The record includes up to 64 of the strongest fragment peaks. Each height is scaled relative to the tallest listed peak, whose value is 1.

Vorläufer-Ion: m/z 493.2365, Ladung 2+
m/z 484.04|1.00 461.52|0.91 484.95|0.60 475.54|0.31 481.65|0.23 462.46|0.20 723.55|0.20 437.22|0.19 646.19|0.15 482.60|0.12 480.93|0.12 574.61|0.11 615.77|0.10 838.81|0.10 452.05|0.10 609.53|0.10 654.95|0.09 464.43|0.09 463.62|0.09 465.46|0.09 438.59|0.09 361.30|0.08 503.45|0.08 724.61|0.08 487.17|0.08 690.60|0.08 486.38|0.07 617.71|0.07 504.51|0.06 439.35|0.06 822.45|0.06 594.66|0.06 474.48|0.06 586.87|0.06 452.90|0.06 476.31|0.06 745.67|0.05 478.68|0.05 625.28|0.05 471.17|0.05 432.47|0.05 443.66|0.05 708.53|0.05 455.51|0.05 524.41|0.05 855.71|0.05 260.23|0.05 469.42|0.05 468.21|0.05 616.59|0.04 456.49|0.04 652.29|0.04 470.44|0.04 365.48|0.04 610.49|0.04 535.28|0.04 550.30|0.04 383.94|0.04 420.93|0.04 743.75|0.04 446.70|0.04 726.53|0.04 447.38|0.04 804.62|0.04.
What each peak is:
  484.04 p-H2O 2+
  462.46 y(4)
  723.55 y(6)
  609.53 y(5)
  463.62 y(4) isotope
  361.30 y(3)
  724.61 y(6) isotope
  822.45 b(7)-NH3
  625.28 b(5)
  524.41 b(4)
  610.49 y(5) isotope
  726.53 b(6)
Peptide: M(+15.99)DNFTTIK (99%)
Modified residues: oxidation on M1
Formula: C42H68N10O15S
Monoisotopic mass: 984.4586 Da
Mass error: -0.2 ppm
Explained intensity: 27%
Backbone bonds with an ion: 5 of 7

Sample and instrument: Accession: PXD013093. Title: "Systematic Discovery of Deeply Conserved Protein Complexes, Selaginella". Sample source (organism): Selaginella moellendorffii. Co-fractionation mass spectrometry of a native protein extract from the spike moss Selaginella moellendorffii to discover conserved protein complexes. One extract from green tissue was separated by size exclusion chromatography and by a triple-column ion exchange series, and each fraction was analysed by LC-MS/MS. Conditions of this sample: run type: fraction series; material: green tissue; extract: native protein extract, size exclusion chromatography; fraction: SEC fraction 12. The proteins had been digested by trypsin. Instrument = Orbitrap Fusion Lumos. Low-resolution MS/MS; allow 0.5 m/z on fragment masses.